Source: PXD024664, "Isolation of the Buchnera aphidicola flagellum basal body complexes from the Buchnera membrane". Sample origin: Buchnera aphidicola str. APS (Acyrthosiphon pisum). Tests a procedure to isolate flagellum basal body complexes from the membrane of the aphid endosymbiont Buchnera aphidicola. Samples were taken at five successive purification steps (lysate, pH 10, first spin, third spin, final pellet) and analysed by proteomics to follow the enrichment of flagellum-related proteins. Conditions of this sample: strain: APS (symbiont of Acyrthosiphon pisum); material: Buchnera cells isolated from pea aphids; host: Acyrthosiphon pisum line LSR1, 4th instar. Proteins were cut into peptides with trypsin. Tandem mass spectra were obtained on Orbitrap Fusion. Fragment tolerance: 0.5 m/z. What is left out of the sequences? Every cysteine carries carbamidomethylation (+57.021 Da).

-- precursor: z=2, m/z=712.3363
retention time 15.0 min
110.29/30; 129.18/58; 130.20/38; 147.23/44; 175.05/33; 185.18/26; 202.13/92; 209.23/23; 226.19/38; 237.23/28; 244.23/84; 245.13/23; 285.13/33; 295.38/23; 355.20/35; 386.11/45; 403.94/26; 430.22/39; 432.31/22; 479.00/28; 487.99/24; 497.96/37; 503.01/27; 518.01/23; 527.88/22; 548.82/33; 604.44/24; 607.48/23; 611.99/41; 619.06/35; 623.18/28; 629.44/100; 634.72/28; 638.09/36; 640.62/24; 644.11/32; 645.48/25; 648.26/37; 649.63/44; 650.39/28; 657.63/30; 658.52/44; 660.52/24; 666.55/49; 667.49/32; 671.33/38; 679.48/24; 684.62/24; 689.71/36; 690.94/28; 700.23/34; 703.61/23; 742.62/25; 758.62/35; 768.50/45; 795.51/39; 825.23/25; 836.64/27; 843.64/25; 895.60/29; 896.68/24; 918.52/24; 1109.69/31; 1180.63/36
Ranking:
1) SNIDVHEPCQPK | 99%
Molecular formula: C59H94N18O21S
Calculated mass: 1422.6562 Da
Error: +1.3 ppm
Source protein: NADH-quinone oxidoreductase subunit G (nuoG, P57257)
Protein positions: 720-731
Neutral mass: 1422.658 Da
Ion assignments:
110.29	imm(H)
129.18	y1-H2O
147.23	y1
185.18	b2-NH3
202.13	b2
226.19	y2-H2O
244.23	y2
430.22	b4
497.96	y8 2+
611.99	y10 2+
629.44	y5
666.55	b6
703.61	parent-H2O 2+
758.62	y6
795.51	b7
895.60	y7
1109.69	y9
1180.63	b10